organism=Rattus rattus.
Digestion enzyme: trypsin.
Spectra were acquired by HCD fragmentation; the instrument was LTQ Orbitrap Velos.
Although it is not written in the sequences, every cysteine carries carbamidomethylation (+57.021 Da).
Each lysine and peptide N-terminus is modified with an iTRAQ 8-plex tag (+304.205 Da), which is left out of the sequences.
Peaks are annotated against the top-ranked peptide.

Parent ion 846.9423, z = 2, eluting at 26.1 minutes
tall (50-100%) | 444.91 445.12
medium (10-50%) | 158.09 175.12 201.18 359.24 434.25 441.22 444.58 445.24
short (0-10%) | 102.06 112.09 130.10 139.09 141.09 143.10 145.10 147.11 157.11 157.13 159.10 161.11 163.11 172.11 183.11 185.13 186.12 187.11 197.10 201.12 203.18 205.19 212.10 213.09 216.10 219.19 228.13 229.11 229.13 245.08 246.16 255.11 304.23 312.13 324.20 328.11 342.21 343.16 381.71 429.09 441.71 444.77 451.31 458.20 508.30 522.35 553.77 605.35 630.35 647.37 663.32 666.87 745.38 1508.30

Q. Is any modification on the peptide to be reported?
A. No, none.

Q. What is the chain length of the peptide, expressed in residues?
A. The peptide is 12 residues long.

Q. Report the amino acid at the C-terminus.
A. Arginine, symbol R.

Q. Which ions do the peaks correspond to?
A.
175.12,y1
246.16,y2
359.24,y3
434.25,b1
647.37,b3
553.77,b7^2
157.11,y1-18
158.09,y1-17
229.13,y2-17
342.21,y3-17
630.35,b3-17
745.38,b4-17
343.16,int NLD
458.20,int GRDE
102.06,imm. E
112.09,imm. R-17

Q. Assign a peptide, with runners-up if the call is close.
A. EGRDETNLDLAR
ID confidence: high, 99%
Could also be: none in contention